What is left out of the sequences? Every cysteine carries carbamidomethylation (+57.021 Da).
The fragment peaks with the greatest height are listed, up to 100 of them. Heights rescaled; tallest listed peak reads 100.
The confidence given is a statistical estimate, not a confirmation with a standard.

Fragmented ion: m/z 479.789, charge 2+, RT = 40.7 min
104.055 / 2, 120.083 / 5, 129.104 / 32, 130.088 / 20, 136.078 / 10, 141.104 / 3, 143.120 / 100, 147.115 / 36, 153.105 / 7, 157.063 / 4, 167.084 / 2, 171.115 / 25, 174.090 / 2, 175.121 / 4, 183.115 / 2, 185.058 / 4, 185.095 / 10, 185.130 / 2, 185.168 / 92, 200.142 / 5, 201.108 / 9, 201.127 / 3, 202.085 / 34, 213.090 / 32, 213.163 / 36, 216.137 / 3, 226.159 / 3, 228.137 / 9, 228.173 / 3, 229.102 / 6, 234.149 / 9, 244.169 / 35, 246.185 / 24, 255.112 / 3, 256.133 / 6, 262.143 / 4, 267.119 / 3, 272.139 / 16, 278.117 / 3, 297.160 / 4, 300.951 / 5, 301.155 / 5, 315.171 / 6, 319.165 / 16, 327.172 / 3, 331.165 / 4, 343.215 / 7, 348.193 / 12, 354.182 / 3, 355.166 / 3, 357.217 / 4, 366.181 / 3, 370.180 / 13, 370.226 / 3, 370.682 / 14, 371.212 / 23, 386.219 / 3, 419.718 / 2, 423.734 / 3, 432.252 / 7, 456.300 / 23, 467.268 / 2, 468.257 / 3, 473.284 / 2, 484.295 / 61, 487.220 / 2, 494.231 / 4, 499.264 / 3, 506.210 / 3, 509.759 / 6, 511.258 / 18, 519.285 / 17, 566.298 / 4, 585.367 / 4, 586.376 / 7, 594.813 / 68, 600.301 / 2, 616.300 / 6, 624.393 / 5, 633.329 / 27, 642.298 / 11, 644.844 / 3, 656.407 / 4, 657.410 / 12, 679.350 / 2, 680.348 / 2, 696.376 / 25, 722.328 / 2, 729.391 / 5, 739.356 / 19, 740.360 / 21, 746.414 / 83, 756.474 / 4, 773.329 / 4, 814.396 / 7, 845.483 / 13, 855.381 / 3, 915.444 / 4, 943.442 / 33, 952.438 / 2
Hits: {"LVINSLGDK": "99%"}
Modified residues: none
Elemental formula: C42H75N11O14
Share of listed intensity explained: 32%
Backbone bonds with an ion: 8 of 8
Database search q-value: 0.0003
Order not shown by the fragments: none
Labelled peaks:
- y1, 147.12
- y2, 262.14
- y3, 319.17
- y4, 432.25
- y5, 519.29
- y6, 633.33
- y7, 746.41
- y8, 845.48
- b2, 213.16
- y1-H2O, 129.10
- y1-NH3, 130.09
- y3-H2O, 301.16
- y6-NH3, 616.30
- y7-NH3, 729.39
- a2, 185.17
- internal INS-H2O, 297.16
- internal INS, 315.17
Another precursor seems to contribute: RDVLPDPMYNSK, 3+, precursor 478.91. Ions: y2 234.15, b2 272.14, y3 348.19, b3 371.21, b4 484.30, y4 511.26, y5 642.30, b6 696.38, y6 739.36

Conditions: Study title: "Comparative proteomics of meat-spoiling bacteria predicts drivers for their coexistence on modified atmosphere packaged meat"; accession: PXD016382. The sample: material: bacterial cells; medium: meat simulation medium; time: exponential growth phase. The peptides come from proteins digested with trypsin. Measured on Q Exactive HF-X (HCD).